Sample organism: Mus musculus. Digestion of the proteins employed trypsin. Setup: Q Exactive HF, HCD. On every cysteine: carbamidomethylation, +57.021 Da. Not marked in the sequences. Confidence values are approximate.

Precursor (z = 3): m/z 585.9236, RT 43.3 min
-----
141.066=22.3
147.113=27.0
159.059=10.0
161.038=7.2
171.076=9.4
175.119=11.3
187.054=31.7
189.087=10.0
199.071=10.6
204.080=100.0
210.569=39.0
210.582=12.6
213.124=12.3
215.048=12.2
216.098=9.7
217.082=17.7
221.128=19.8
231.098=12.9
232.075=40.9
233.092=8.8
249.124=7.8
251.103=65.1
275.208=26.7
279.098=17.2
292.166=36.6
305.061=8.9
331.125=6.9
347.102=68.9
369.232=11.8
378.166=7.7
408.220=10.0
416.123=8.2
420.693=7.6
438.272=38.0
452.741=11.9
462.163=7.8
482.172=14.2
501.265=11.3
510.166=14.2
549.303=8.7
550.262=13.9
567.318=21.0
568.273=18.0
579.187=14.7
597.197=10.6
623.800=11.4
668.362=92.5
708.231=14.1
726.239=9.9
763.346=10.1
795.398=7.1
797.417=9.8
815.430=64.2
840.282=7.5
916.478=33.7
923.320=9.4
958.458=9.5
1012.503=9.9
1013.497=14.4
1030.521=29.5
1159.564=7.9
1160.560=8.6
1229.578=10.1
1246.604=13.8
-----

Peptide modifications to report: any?
No.

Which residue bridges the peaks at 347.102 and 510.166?
The difference is 163.064, which corresponds to tyrosine (Y), residue mass 163.063.

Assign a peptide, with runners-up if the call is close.
CADYSENTFTEYKK (prob. 0.99)

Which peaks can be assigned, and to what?
204.080 [a2+] | 668.362 [y5+] | 347.102 [b3+] | 251.103 [YS internal] | 815.430 [y6+] | 232.075 [b2+] | 438.272 [y3+] | 292.166 [YK internal] | 916.478 [y7+] | 1030.521 [y8+] | 147.113 [y1+] | 275.208 [y2+] | 567.318 [y4+] | 221.128 [TF-CO internal] | 217.082 [SE internal] | 279.098 [DY internal] | 579.187 [b5-H2O+] | 1013.497 [y8-NH3+] | 482.172 [a4+] | 510.166 [b4+] | 708.231 [b6-H2O+] | 1246.604 [y10+] | 231.098 [TE internal] | 623.800 [y10++] | 199.071 [SE-H2O internal] | 597.197 [b5+] | 1229.578 [y10-NH3+] | 408.220 [y6++] | 189.087 [SE-CO internal] | 1012.503 [y8-H2O+] | 726.239 [b6+] | 797.417 [y6-H2O+] | 216.098 [NT internal] | 923.320 [b8-H2O+] | 233.092 [YS-H2O internal] | 549.303 [y4-H2O+] | 1160.560 [y9+ isotope] | 1159.564 [y9+] | 249.124 [TF internal] | 378.166 [FTE internal] | 840.282 [b7+] | 331.125 [SEN internal]